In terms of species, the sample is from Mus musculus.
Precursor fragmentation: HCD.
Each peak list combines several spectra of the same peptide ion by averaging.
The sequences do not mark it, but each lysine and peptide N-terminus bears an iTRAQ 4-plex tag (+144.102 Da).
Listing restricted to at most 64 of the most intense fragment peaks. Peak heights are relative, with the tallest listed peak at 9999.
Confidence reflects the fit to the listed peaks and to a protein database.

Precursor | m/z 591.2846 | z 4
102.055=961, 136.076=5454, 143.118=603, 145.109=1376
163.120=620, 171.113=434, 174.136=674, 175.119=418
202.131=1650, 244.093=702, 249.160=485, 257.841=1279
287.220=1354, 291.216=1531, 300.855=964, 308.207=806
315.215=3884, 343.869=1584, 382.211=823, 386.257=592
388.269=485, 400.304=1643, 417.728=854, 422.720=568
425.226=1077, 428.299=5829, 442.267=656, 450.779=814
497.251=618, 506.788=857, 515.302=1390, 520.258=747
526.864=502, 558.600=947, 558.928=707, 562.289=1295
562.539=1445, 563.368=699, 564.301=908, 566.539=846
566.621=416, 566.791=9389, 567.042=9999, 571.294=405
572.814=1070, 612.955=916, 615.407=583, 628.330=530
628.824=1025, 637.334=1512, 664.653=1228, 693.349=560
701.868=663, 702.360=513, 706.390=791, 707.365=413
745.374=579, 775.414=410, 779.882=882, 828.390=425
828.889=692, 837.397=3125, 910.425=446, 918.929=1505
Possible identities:
- GLLYDS[Phospho]SEEDEERPARK (confidence 0.85)
- GLLYDSS[Phospho]EEDEERPARK (confidence 0.15)
These differ only in where the modification sits.
Molecular formula: C91[13C]6H157N26[15N]2O38P
Theoretical neutral mass: 2361.1093 Da
Share of listed intensity explained: 79%
Backbone bonds with an ion: 12 of 16
From protein: DNA replication licensing factor MCM2 (Mcm2, P97310)
Protein positions: 134-150
Stretches of unproven order: Y4-D5, S7-E8, P14-R16
Annotated peaks (best match):
102.055=961 "imm(E)", 136.076=5454 "imm(Y)", 143.118=603 "?", 145.109=1376 "cleaved tag"
163.120=620 "?", 171.113=434 "?", 174.136=674 "a1", 175.119=418 "?"
202.131=1650 "b1", 244.093=702 "?", 249.160=485 "?", 257.841=1279 "y5^3+"
287.220=1354 "a2", 291.216=1531 "y1", 300.855=964 "y6^3+", 308.207=806 "y4^2+"
315.215=3884 "b2", 343.869=1584 "y7^3+", 382.211=823 "y8^3+", 386.257=592 "y5^2+"
388.269=485 "?", 400.304=1643 "a3", 417.728=854 "?", 422.720=568 "?"
425.226=1077 "y9^3+", 428.299=5829 "b3", 442.267=656 "y6-NH3^2+", 450.779=814 "y6^2+"
497.251=618 "y11^3+", 506.788=857 "y7-NH3^2+", 515.302=1390 "y7^2+", 520.258=747 "?"
526.864=502 "?", 558.600=947 "?", 558.928=707 "?", 562.289=1295 "?"
562.539=1445 "?", 563.368=699 "?", 564.301=908 "y8-NH3^2+", 566.539=846 "?"
566.621=416 "?", 566.791=9389 "parent-H3PO4^4+", 567.042=9999 "parent-H3PO4^4+ isotope", 571.294=405 "?"
572.814=1070 "y8^2+", 612.955=916 "?", 615.407=583 "y4", 628.330=530 "y9-H2O^2+"
628.824=1025 "y9-NH3^2+", 637.334=1512 "y9^2+", 664.653=1228 "?", 693.349=560 "y10-NH3^2+"
701.868=663 "?", 702.360=513 "?", 706.390=791 "b5", 707.365=413 "?"
745.374=579 "y11^2+", 775.414=410 "b6-H3PO4", 779.882=882 "y12-H3PO4^2+", 828.390=425 "?"
828.889=692 "?", 837.397=3125 "y13-H3PO4^2+", 910.425=446 "?", 918.929=1505 "y14-H3PO4^2+"